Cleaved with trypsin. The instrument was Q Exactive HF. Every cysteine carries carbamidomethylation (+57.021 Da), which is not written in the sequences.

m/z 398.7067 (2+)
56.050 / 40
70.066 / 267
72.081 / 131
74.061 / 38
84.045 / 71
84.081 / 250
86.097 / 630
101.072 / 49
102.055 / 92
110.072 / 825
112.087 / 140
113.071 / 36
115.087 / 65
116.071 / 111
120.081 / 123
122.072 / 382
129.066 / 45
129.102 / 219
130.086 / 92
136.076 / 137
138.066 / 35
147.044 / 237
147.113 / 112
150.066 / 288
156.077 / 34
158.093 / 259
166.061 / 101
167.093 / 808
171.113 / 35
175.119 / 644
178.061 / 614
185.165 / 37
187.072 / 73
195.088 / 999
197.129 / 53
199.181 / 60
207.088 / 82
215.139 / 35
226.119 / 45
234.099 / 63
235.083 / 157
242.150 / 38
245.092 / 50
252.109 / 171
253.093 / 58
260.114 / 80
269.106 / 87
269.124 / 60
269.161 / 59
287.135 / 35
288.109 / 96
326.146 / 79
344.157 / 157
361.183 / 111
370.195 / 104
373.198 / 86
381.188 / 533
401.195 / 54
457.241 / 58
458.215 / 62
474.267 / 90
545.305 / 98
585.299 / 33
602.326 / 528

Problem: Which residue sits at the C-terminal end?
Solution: The residue is arginine (R).

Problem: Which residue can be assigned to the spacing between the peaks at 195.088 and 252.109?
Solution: The match is glycine (G): gap 57.021, residue mass 57.021.

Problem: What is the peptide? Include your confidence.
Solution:
1) GHGALGER - 99%

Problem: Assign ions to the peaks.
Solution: {"Imm-E-H2O": 84.045, "Imm-L/I": 86.097, "internal-GA-CO": 101.072, "Imm-E": 102.055, "Imm-H": 110.072, "Imm-R-NH3": 112.087, "internal-GA": 129.066, "y1-NH3": 158.093, "a2": 167.093, "internal-LG": 171.113, "y1": 175.119, "internal-GE": 187.072, "b2": 195.088, "b3-H2O": 234.099, "internal-GAL": 242.150, "b3": 252.109, "y2-NH3": 287.135, "y3-NH3": 344.157, "y3": 361.183, "y7 2+": 370.195, "y4-NH3": 457.241, "y4": 474.267, "y5": 545.305, "y6-NH3": 585.299, "y6": 602.326}